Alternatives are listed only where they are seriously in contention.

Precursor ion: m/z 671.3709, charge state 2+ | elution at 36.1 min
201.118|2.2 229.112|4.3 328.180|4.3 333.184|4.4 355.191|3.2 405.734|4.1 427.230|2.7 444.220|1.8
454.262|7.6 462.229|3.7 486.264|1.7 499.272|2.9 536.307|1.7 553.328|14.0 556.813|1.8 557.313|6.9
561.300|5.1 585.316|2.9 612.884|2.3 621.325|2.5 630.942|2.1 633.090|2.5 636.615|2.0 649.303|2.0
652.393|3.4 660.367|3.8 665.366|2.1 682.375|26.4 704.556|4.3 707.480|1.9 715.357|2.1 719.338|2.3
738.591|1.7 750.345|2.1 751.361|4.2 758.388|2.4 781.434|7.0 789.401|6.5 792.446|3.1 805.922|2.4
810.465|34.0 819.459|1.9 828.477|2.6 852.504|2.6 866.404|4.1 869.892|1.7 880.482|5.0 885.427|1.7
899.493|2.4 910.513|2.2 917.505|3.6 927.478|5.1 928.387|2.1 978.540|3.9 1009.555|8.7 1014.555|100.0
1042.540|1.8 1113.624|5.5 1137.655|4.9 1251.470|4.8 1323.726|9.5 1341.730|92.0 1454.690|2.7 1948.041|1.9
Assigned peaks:
- y2 +KW, 333.184
- y3 +E, 462.229
- y4 +V, 561.300
- y5 +V, 660.367
- y6 +E, 789.401
- y7 +K, 917.505
- y8 +P, 1014.555
- y9 +V, 1113.624
- y9^2, 557.313
- b2 +DL, 229.112
- b3 +V, 328.180
- b5 +PK, 553.328
- b6 +E, 682.375
- b7 +V, 781.434
- b8 +V, 880.482
- b9 +E, 1009.555
- b10 +K, 1137.655
- y3-H2O, 444.220
- y7-H2O, 899.493
- y8-NH3^2, 499.272
- b5-NH3, 536.307
- b6-NH3, 665.366
- a2, 201.118
- a8, 852.504
- prec, 1341.730
- int PKE, 355.191
- int VPKE, 454.262
Match: DLVPKEVVEKW 0.99
Modifications: none
Elemental formula: C63H100N14O18
Intensity explained: 71%
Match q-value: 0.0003
From protein: Guanine nucleotide-binding protein-like 3-like protein (GNL3L, Q9NVN8)
Taxon: Homo sapiens

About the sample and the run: The sample was sourced from Homo sapiens. No protease step here; the peptides were measured undigested. Instrument | Bruker Daltonics timsTOF series.